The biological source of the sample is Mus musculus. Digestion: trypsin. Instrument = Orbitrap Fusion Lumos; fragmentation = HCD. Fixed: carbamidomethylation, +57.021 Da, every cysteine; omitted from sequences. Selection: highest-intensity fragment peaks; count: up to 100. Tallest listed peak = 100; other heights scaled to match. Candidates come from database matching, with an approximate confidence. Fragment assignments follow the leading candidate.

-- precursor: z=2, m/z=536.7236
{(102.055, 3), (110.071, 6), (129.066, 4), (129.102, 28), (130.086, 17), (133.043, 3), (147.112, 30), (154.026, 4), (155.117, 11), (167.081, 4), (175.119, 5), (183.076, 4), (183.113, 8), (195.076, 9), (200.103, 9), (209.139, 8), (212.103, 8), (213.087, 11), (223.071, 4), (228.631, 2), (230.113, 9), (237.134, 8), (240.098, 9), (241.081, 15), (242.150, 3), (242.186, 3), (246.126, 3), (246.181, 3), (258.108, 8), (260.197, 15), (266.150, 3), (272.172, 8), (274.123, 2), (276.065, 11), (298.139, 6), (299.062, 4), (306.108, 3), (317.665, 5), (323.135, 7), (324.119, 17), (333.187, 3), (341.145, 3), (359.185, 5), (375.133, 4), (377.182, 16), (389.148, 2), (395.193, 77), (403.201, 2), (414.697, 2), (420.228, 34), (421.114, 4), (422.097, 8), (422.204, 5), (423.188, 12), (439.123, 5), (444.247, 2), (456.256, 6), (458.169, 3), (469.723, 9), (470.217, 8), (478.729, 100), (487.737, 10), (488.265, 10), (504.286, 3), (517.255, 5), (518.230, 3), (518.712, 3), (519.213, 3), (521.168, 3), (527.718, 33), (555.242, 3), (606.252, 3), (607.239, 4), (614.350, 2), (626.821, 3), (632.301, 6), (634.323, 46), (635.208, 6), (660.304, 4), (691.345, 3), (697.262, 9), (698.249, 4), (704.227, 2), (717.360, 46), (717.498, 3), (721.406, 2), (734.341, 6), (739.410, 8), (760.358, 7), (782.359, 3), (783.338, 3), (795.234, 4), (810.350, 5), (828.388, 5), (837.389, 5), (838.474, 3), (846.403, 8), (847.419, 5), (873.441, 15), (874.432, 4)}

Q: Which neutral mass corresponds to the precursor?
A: Taking the proton mass 1.00728 off the m/z and then multiplying by 2 gives 1071.433 Da.

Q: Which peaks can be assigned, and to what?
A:
E immonium	102.055
y1-H2O	129.102
y1-NH3	130.086
C(cam) immonium	133.043
y1	147.112
a2	230.113
b2-H2O	240.098
b2-NH3	241.081
y2-H2O	242.186
b2	258.108
y2	260.197
y5^2	317.665
b3-H3PO4	341.145
y6-H3PO4^2	359.185
int. VDC	375.133
int. DCL	389.148
y3-NH3	403.201
y3	420.228
b3-H2O	421.114
b3-NH3	422.097
b3	439.123
parent-H3PO4^2	487.737
y4-NH3	518.230
b4-NH3	521.168
parent-H2O^2	527.718
b5-H3PO4	555.242
y5	634.323
b5-H2O	635.208
y6-H3PO4	717.360
b6-H2O	795.234
y7-H3PO4	846.403

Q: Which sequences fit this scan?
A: QET(+79.97)VDCLK
Posterior probability: 0.99
Lower-ranked matches: nothing close

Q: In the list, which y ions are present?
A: y1, y2, y3 and y5.

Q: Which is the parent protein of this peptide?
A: Calcium/calmodulin-dependent protein kinase type II subunit alpha (Camk2a, P11798), residues 284 to 291; it is shared, with other genes numbering 1.